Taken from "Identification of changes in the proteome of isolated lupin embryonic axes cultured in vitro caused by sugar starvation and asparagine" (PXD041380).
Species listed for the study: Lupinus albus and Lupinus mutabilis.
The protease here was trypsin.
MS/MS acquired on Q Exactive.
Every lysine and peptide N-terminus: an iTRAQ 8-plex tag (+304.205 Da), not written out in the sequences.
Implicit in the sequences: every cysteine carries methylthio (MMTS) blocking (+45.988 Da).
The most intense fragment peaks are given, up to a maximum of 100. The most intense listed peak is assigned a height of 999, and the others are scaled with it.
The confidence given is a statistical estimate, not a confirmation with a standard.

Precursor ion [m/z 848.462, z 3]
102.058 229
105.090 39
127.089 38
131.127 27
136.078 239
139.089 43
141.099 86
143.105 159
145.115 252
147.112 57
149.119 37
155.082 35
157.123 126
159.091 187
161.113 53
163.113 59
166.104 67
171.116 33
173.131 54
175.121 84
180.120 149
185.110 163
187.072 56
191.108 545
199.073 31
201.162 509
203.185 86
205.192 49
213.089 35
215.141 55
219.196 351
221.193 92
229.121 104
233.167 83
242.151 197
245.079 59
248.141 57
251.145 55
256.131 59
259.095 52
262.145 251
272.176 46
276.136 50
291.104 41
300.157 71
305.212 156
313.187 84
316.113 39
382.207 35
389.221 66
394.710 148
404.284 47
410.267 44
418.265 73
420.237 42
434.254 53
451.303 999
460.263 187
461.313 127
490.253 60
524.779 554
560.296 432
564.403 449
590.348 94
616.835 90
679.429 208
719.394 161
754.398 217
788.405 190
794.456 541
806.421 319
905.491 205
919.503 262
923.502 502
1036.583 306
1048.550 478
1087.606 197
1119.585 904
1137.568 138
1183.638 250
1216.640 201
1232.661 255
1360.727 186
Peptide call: GVEESLEALQFLEN(deam)DLK
Probability correct: 99%
Formula: C99[13C]14H183N25[15N]2O38; Calculated monoisotopic mass: 2542.3628 Da; Share of listed intensity explained: 39%; Cleavages seen: 13 of 16; Protein: glutathione transferase (Lalb_Chr03g0042741, A0A6A5PFW6)
Assigned peaks:
305.212 tag ion
313.187 int ALQ
389.221 y4-NH3(2+)
564.403 y2
590.348 b3
679.429 y3
719.394 b4
788.405 b5-H2O
794.456 y4
806.421 b5
905.491 y5-H2O
919.503 b6
923.502 y5
1036.583 y6
1048.550 b7
1119.585 b8
1183.638 y7
1232.661 b9
1360.727 b10